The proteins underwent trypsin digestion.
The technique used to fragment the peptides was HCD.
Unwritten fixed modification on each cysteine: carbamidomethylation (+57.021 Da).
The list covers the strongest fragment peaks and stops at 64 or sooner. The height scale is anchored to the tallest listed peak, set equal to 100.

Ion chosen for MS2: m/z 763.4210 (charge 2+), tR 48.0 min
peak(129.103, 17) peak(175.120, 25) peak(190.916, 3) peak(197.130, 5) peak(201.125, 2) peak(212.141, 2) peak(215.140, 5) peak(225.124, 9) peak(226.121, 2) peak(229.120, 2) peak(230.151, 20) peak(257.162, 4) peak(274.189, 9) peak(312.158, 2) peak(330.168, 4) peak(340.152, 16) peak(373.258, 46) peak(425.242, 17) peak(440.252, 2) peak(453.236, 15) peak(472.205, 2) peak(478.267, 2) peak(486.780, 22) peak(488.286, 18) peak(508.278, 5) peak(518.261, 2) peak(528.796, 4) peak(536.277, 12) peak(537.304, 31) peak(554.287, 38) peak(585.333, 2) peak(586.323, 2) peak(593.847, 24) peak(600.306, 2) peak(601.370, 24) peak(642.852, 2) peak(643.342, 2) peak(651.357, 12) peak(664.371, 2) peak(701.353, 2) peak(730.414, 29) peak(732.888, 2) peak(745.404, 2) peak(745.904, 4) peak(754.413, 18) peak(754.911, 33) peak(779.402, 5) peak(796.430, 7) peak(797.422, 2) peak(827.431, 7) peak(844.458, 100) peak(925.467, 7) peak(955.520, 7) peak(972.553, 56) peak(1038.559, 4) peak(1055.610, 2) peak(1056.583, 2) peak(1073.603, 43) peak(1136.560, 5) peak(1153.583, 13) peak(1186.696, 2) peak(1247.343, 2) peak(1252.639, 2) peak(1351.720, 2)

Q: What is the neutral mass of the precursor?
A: 1524.827 Da, where the mass equals 2 times (m/z − 1.00728).

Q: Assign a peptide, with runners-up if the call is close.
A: (-17.03)-QLDLTKNEIDVVR, 99%

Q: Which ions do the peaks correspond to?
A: y1 = 175.12, y2 = 274.19, y3 = 373.26, y4 = 488.29, y5 = 601.37, y6 = 730.41, y7 = 844.46, y8 = 972.55, y8++ = 486.78, y9 = 1073.60, y9++ = 537.30, y10 = 1186.70, y10++ = 593.85, y11++ = 651.36, b2 = 225.12, b3 = 340.15, b4 = 453.24, b5 = 554.29, b7 = 796.43, b8 = 925.47, b9 = 1038.56, b10 = 1153.58, b11 = 1252.64, b12 = 1351.72, y2-NH3 = 257.16, y7-NH3 = 827.43, y8-NH3 = 955.52, y8-NH3++ = 478.27, y9-NH3 = 1056.58, y9-NH3++ = 528.80, y10-NH3++ = 585.33, y11-NH3++ = 642.85, b5-H2O = 536.28, b6-H2O = 664.37, b7-NH3 = 779.40, b10-NH3 = 1136.56, a2 = 197.13, a3 = 312.16, a4 = 425.24, prec-H2O++ = 754.41, prec-NH3++ = 754.91, int LD-CO = 201.13, int TK-H2O = 212.14, int LT = 215.14, int LD = 229.12, int TK = 230.15, int DLT = 330.17, int NEID = 472.21

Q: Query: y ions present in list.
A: y1, y2, y3, y4, y5, y6, y7, y8, y9, y10 and y11.